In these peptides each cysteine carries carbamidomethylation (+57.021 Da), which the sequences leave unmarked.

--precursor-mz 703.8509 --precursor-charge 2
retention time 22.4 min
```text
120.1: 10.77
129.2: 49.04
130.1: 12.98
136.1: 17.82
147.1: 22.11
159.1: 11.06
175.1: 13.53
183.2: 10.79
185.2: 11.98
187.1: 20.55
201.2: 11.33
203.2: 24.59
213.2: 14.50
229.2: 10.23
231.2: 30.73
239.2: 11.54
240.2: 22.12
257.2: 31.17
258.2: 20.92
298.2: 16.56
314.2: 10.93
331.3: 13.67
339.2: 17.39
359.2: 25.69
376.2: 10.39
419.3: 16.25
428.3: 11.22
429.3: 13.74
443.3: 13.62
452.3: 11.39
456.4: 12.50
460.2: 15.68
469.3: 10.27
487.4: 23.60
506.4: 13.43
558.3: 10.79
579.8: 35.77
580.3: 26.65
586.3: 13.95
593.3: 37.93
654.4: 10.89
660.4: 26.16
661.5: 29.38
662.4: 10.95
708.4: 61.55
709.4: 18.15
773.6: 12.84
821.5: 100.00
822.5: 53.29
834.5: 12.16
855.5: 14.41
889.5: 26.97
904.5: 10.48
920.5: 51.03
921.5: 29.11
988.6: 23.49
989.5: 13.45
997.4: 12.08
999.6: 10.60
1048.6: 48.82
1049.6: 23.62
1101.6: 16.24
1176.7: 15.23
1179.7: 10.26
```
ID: TEQQVIDSSPFR - 0.99
Modified residues: none | Elemental formula: C60H95N17O22 | Calculated monoisotopic mass: 1405.6838 Da | Cleavages seen: 9 of 11 | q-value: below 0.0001 | Protein match: Metal dependent phosphohydrolase (Nmar_1210, A9A5V1) | Location: 24-35 | Organism: Nitrosopumilus maritimus | Residues the ladder does not order: T1-E2, P10-F11
Explained peaks: Imm-F 120.1, y1 175.1, a2 203.2, b2-H2O 213.2, b2 231.2, a3 331.3, b3 359.2, y3 419.3, b4-H2O 469.3, b4 487.4, y4 506.4, a5 558.3, y10-H2O 2+ 579.8, b5 586.3, y5 593.3, y6 708.4, y6 isotope 709.4, y7 821.5, y7 isotope 822.5, y8 920.5, y8 isotope 921.5, b9 988.6, b9 isotope 989.5, y9 1048.6, y9 isotope 1049.6, y10 1176.7

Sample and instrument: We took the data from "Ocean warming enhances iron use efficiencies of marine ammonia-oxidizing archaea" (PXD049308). The specimen is from Nitrosopumilus maritimus SCM1. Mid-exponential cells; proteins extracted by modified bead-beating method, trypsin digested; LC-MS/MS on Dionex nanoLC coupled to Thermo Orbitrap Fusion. Sample conditions: strain: SCM1; material: whole cells; medium: trace metal clean medium with 1 mM ammonia. The protein sample was treated with trypsin for digestion. Data acquired on Orbitrap Fusion. Fragment tolerance: 0.5 m/z.